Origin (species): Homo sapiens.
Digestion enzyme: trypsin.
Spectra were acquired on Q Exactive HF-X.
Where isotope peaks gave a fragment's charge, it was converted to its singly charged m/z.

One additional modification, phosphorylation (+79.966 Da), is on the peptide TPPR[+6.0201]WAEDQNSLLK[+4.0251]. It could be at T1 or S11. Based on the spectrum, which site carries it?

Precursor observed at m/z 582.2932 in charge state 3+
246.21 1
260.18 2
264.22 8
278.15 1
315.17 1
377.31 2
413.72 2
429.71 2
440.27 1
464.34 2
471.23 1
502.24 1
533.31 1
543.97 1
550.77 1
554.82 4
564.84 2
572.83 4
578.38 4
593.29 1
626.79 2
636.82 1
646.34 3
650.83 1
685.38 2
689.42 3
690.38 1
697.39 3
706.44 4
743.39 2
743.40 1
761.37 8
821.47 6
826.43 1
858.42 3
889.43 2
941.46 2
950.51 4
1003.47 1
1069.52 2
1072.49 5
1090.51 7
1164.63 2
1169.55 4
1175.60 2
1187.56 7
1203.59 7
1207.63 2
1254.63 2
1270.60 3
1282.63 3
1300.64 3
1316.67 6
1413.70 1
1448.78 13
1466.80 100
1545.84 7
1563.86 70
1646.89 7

Modification at T1 explains y(7) at 821.47, y(12) at 1466.80 and y(13) at 1563.86; modification at S11 does not. T[+79.9663]PPR[+6.0201]WAEDQNSLLK[+4.0251], modified at T1.

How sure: 99%
Peak assignments: 1466.80 y(12), 1563.86 y(13), 1448.78 y(12)-H2O, 761.37 int. PR[+6.0201]WAED, 264.22 y(2), 1545.84 y(13)-H2O, 821.47 y(7), 706.44 y(6), 578.38 y(5), 950.51 y(8), 646.34 int. PR[+6.0201]WAE, 697.39 b(6)-H3PO4, 1270.60 b(11)-H3PO4, 689.42 y(6)-NH3, 464.34 y(4), 941.46 b(8)-H3PO4, 1069.52 b(9)-H3PO4, 685.38 y(11)(2+), 1207.63 y(10), 413.72 b(7)-H3PO4(2+), 377.31 y(3), 260.18 int. PR[+6.0201], 440.27 b(4)-H3PO4, 743.40 int. PPR[+6.0201]WAE, 246.21 y(2)-H2O, 826.43 b(7)-H3PO4, 278.15 b(3)-H3PO4, 315.17 int. NSL, 471.23 b(8)-H3PO4(2+)